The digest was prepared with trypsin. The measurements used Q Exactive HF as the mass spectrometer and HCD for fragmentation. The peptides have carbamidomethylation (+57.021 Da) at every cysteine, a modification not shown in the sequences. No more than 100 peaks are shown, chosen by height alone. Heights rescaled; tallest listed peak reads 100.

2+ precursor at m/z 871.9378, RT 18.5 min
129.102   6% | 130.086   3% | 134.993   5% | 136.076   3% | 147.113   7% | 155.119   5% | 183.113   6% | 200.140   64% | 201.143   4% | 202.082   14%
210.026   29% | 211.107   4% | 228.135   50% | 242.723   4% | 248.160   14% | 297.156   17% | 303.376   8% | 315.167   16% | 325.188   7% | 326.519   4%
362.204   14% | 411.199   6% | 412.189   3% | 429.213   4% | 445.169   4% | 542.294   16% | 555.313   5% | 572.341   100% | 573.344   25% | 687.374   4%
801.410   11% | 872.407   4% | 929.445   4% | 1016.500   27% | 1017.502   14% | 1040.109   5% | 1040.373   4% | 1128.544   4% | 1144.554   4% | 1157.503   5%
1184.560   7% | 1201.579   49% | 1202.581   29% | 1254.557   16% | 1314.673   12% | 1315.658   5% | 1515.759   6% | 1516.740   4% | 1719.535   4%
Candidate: NLSNLGQSQNDPLNTK, 99%
Modifications: none
Stretches of unproven order: N1-L2, S8-Q9, P12-L13
Interpreted peaks: 129.102 (y1-H2O), 130.086 (y1-NH3), 147.113 (y1), 200.140 (a2), 201.143 (a2 13C), 202.082 (internal SN), 211.107 (b2-NH3), 228.135 (b2), 248.160 (y2), 297.156 (b3-H2O), 315.167 (b3), 325.188 (internal PLN), 362.204 (y3), 411.199 (b4-H2O), 412.189 (b4-NH3), 429.213 (b4), 445.169 (internal SQND), 542.294 (b5), 555.313 (y5-NH3), 572.341 (y5), 573.344 (y5 13C), 687.374 (y6), 801.410 (y7), 1016.500 (y9), 1017.502 (y9 13C), 1144.554 (y10), 1184.560 (y11-NH3), 1201.579 (y11), 1202.581 (y11 13C), 1314.673 (y12), 1515.759 (y14)